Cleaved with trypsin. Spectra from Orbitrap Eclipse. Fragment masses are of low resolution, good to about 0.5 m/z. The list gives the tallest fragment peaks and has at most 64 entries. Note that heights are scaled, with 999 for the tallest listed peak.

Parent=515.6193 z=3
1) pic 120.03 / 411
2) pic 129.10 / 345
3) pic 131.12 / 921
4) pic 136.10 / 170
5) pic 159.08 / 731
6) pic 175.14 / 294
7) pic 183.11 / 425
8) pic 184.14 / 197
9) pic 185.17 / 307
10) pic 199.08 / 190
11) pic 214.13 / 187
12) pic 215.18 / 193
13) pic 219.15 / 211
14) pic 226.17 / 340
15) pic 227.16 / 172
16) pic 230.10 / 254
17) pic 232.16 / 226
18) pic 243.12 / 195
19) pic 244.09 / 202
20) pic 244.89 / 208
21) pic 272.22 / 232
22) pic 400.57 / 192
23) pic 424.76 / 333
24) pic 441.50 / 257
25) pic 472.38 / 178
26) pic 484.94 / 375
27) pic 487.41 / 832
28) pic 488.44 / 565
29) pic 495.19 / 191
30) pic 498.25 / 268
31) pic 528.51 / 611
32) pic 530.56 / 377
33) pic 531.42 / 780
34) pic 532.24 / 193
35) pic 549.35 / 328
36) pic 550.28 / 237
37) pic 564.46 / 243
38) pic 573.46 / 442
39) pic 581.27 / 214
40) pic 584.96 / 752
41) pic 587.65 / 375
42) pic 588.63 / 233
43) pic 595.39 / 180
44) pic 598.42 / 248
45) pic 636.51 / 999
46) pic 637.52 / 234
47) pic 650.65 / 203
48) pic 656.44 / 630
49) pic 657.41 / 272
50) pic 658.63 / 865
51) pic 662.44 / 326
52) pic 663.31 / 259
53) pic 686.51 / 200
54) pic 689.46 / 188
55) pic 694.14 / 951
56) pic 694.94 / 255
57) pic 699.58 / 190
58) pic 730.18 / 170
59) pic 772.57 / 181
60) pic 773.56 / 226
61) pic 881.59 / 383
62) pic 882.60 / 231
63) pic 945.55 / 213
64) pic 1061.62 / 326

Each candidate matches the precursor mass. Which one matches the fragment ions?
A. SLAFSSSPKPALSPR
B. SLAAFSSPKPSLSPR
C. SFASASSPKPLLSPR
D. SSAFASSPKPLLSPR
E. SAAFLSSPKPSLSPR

Answer: E (SAAFLSSPKPSLSPR). Matched b and y fragment ions: 5 for A, 10 for B, 7 for C, 8 for D and 15 for E.

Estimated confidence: 99%
Peak identities: 120.03 (immonium F), 131.12 (a2), 159.08 (b2), 175.14 (y1), 230.10 (b3), 272.22 (y2), 441.50 (y8++), 472.38 (y4), 484.94 (y9++), 528.51 (y10++), 584.96 (y11++), 656.44 (y6), 657.41 (y6 isotope), 658.63 (y12++), 694.14 (y13++), 881.59 (y8), 882.60 (y8 isotope)